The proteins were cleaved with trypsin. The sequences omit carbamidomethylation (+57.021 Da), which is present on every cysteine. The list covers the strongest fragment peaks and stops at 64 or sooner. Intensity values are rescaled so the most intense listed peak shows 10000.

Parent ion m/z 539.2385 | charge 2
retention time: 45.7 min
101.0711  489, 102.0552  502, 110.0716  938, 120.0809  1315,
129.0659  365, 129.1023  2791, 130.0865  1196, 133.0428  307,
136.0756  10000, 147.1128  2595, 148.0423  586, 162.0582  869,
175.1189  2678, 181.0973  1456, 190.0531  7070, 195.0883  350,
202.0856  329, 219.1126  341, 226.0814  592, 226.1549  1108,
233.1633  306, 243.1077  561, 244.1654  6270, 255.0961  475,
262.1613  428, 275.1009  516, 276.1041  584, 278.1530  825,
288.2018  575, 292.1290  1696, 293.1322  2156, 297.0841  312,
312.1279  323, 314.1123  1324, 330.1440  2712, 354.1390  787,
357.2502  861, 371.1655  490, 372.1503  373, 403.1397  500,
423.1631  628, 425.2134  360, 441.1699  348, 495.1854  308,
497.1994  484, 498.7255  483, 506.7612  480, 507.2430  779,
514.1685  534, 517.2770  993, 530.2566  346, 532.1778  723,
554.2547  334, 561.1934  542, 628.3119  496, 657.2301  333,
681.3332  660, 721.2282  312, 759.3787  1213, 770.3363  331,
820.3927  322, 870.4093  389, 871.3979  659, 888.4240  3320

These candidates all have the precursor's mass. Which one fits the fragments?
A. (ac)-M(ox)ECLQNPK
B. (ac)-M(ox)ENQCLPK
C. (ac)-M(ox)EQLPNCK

Answer: B
Per candidate, the matched b and y ions number 5 for A, 9 for B and 4 for C.

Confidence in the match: 99%
Peak identities: 101.0711 Q immonium | 102.0552 E immonium | 129.1023 y1-H2O | 130.0865 y1-NH3 | 133.0428 C(cam) immonium | 147.1128 y1 | 162.0582 a1 | 190.0531 b1 | 226.1549 y2-H2O | 244.1654 y2 | 255.0961 b2-CH4SO | 354.1390 int. ENQ-H2O | 357.2502 y3 | 372.1503 int. ENQ | 403.1397 int. NQC | 497.1994 b4-CH4SO | 507.2430 precursor-CH4SO 2+ | 517.2770 y4 | 532.1778 int. ENQC | 561.1934 b4 | 628.3119 y5-NH3 | 657.2301 b5-CH4SO | 721.2282 b5 | 759.3787 y6 | 870.4093 y7-H2O | 871.3979 y7-NH3 | 888.4240 y7